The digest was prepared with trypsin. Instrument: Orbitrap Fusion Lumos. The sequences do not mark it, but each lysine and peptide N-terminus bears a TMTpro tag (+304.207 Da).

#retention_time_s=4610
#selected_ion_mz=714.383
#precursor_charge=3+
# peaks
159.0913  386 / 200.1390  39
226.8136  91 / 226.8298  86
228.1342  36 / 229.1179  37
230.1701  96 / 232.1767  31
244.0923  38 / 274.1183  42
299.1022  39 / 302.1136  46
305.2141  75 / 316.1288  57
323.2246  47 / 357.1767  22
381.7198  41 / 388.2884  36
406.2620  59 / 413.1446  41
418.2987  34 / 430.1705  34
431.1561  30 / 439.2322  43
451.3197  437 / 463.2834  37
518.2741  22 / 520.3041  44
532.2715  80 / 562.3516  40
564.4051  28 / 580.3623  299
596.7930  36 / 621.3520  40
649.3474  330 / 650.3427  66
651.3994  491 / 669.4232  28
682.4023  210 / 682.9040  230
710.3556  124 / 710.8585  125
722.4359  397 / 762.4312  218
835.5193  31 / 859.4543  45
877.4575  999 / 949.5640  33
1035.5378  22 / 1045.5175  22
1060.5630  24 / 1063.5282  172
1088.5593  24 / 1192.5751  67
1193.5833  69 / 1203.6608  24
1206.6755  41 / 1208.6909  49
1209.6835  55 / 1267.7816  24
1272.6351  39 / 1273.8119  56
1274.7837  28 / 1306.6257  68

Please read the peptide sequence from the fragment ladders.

The neutral mass calculated from the precursor m/z 714.383 and charge 3+ is 2140.127 Da.

y series read C-terminus first; origin at water plus a proton (19.018):
y1 451.3197: +432.3019 = K(+304.21)
y2 580.3623: +129.0426 = E
y3 651.3994: +71.0371 = A
y4 722.4359: +71.0365 = A
y5 835.5193: +113.0834 = L/I
y6 949.5640: +114.0447 = N
Beyond the last y ion, up to the whole peptide (MH+): 1191.57 = a gap, not read here

b series read N-terminus first; origin at a proton (1.007):
b1 406.2620: +405.2547 = T with the terminal +304.21
b2 463.2834: +57.0214 = G
b3 520.3041: +57.0207 = G
b4 649.3474: +129.0433 = E
b5 762.4312: +113.0838 = L/I
b6 877.4575: +115.0263 = D
b7 1063.5282: +186.0707 = W
b8 1192.5751: +129.0469 = E
b9 1306.6257: +114.0506 = N

The peptide comes out as TGGELDWENLAAEK, calculated mass 2140.130 Da. These steps cannot tell L from I.

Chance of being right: 99%
Assigned peaks: 451.3197 is y1 +K, 580.3623 is y2 +E, 651.3994 is y3 +A, 722.4359 is y4 +A, 835.5193 is y5 +L, 949.5640 is y6 +N, 406.2620 is b1 +T, 463.2834 is b2 +G, 520.3041 is b3 +G, 649.3474 is b4 +E, 762.4312 is b5 +L, 877.4575 is b6 +D, 1063.5282 is b7 +W, 1192.5751 is b8 +E, 1306.6257 is b9 +N, 562.3516 is y2-H2O, 859.4543 is b6-H2O, 1045.5175 is b7-H2O, 621.3520 is a4, 1035.5378 is a7, 200.1390 is internal NL-CO, 228.1342 is internal NL, 229.1179 is internal LD, 244.0923 is internal EN, 274.1183 is internal DW-CO, 302.1136 is internal DW, 316.1288 is internal WE, 357.1767 is internal ENL, 413.1446 is internal DWE-H2O, 430.1705 is internal WEN, 431.1561 is internal DWE, 159.0913 is imm W, 305.2141 is cleaved tag, 1193.5833 is b8 isotope